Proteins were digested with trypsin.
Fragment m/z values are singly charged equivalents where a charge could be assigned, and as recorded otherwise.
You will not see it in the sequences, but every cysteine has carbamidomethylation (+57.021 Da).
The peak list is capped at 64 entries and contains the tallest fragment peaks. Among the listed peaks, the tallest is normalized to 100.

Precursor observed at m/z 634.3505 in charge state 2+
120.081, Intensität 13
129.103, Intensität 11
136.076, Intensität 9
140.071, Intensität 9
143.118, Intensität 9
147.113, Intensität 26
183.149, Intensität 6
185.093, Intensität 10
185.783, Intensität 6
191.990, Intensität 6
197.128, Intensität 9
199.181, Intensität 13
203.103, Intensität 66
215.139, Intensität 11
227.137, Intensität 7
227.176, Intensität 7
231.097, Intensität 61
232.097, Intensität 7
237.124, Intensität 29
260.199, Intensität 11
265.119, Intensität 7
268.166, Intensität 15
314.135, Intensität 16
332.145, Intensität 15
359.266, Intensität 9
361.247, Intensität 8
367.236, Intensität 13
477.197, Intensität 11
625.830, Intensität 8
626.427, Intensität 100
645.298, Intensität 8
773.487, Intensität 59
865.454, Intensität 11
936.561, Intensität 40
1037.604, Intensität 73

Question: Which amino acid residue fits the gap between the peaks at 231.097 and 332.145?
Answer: The spacing comes out at 101.048. That corresponds to threonine (T), residue mass 101.048.

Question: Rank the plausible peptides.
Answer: TETYFPAVVLK [secure, 99%]

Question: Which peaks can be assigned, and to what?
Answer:
147.11  y1 +K
260.20  y2 +L
359.27  y3 +V
626.43  y6 +PAV
773.49  y7 +F
936.56  y8 +Y
1037.60  y9 +T
231.10  b2 +TE
332.15  b3 +T
129.10  y1-H2O
314.14  b3-H2O
477.20  b4-H2O
203.10  a2
625.83  precursor-NH3^2
237.12  internal TY-CO
265.12  internal TY
268.17  internal PAV
367.24  internal PAVV
120.08  immonium F
136.08  immonium Y

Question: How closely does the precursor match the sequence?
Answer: The deviation from the calculated m/z of 634.3503 is +0.4 ppm.